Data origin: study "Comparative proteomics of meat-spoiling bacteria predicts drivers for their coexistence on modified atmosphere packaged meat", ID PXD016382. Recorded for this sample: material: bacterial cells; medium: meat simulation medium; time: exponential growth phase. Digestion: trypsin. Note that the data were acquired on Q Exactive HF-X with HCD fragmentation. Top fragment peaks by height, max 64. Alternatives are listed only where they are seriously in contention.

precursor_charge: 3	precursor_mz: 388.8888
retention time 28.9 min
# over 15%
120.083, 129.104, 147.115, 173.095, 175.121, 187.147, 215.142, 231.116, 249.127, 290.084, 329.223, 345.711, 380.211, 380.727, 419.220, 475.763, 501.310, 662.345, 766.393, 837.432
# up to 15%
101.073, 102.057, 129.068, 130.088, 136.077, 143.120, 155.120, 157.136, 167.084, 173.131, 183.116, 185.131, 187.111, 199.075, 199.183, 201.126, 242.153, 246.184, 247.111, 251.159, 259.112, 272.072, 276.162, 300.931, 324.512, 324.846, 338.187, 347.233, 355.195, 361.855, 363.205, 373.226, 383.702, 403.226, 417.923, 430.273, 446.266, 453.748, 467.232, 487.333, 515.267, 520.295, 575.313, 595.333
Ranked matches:
1. TIIAGNKEYR, probability 0.99
Mods: none | Chemical formula: C51H85N15O16 | Theoretical neutral mass: 1163.6299 Da | Precursor mass error: +12.6 ppm | Matched intensity: 36% | Backbone bonds with an ion: 8 of 9 | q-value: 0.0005 | From protein: Thioredoxin reductase (trxB, A0AAW9K8Y7) | Residues: 96-105
Peaks accounted for: [(187.147, "a2"), (419.220, "y7++"), (475.763, "y8++"), (175.121, "y1"), (837.432, "y7"), (766.393, "y6"), (215.142, "b2"), (383.702, "y6++"), (338.187, "y2"), (467.232, "y3"), (136.077, "imm(Y)"), (242.153, "IAG internal"), (595.333, "y4"), (102.057, "imm(E)"), (355.195, "y5++")]